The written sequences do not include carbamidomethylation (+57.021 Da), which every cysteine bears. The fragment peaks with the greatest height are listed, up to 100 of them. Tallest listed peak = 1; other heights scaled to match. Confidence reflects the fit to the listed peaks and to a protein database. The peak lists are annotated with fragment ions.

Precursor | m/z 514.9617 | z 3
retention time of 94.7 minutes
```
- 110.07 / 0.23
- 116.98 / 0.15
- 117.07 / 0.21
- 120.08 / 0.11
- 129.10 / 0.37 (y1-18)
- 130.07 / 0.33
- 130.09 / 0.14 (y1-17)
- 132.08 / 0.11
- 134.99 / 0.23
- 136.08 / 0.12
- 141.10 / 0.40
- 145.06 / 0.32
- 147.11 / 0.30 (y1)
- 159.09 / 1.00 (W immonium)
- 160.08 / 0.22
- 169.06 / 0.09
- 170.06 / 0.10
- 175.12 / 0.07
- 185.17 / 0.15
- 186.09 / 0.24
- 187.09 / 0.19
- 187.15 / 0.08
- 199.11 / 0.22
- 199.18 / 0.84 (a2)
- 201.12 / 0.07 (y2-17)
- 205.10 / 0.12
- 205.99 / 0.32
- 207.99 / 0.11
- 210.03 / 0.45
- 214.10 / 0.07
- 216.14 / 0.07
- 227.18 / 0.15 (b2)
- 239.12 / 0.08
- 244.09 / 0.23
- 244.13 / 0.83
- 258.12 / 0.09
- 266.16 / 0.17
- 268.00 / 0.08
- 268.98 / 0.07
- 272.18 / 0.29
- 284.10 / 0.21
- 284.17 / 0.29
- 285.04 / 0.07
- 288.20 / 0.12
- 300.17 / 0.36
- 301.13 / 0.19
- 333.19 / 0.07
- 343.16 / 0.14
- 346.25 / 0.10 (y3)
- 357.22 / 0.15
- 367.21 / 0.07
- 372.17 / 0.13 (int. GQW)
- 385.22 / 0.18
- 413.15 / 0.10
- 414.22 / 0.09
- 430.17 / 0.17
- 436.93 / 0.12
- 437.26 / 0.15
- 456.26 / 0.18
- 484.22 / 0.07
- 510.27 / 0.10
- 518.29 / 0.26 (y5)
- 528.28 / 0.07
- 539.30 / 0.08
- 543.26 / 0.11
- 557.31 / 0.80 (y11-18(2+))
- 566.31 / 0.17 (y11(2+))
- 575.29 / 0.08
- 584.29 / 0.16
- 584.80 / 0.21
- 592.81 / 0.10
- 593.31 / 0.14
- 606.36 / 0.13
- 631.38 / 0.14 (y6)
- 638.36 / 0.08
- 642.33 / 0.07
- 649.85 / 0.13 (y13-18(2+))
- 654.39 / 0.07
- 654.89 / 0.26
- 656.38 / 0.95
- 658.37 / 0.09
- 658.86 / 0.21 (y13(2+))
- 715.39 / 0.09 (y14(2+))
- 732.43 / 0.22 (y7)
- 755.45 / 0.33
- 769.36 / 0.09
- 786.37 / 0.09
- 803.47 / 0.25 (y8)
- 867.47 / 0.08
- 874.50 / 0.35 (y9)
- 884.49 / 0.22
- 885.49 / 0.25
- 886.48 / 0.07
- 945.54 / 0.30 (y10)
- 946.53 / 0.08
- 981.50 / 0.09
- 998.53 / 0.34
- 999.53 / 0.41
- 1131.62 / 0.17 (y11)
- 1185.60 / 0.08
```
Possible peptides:
#1 LIGQWAAATLGDKAK (prob. 0.99)
Precursor error: +4.3 ppm | Share of listed intensity explained: 31% | Order not fixed by the main ion series: G3-Q4, G11-D12, K13-A14
Likely interfering peptide: SGVLWNEVVTATHK (3+), giving b2 at 145.06, b3 at 244.13, y2 at 284.17, b4 at 357.22, y3 at 385.22, y4 at 456.26, y6 at 656.38, y7 at 755.45, y8 at 884.49, y9 at 998.53

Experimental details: The peptides result from digestion with trypsin. Analysis was carried out on Q Exactive.